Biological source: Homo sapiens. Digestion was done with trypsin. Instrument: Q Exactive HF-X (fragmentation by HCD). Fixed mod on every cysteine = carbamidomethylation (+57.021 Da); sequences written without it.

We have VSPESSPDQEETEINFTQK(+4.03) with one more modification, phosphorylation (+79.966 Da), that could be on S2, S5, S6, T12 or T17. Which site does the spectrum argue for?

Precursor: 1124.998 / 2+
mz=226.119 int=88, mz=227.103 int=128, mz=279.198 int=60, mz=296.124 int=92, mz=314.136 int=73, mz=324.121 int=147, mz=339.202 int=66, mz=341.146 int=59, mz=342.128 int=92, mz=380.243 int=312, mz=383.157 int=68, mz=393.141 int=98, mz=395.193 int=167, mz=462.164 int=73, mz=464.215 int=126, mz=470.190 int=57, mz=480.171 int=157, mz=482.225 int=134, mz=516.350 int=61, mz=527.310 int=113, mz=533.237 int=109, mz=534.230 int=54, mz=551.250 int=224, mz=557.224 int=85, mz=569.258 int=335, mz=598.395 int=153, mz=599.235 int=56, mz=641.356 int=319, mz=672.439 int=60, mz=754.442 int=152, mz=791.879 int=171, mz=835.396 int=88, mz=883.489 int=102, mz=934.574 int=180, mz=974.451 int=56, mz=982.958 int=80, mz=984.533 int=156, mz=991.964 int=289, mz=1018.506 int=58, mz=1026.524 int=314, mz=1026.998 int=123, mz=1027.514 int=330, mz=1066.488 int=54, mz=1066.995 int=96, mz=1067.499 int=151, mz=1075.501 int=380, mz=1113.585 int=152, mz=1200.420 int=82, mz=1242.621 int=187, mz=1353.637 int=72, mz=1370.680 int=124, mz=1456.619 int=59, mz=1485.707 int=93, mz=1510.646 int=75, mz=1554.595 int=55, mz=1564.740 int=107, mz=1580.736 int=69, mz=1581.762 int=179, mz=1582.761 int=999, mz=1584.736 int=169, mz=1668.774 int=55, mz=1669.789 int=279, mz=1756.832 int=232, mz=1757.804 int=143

There is a fit between y17++ at 991.964 and y15 at 1756.832 and S2, and none between y17++ at 991.964 and y15 at 1756.832 and S5. Putting the modification on S2 matches y17++ at 991.964, y14 at 1669.789 and y15 at 1756.832; putting it on S6 does not. The evidence from y17++ at 991.964, y13 at 1582.761 and y14 at 1669.789 fits S2 and not T12. So it is S2: VS(+79.97)PESSPDQEETEINFTQK(+4.03).

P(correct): 99%
Peaks accounted for:
227.103,PE internal
279.198,y2
296.124,PES-H2O internal
314.136,PES internal
341.146,PDQ internal
380.243,y3
395.193,b4-H3PO4
470.190,PDQE internal
482.225,b5-H3PO4
527.310,y4
569.258,b6-H3PO4
599.235,PDQEE internal
641.356,y5
754.442,y6
791.879,y13++
835.396,y14++
883.489,y7
982.958,y17-H2O++
984.533,y8
991.964,y17++
1113.585,y9
1242.621,y10
1370.680,y11
1485.707,y12
1510.646,b14-H3PO4
1564.740,y13-H2O
1582.761,y13
1669.789,y14
1756.832,y15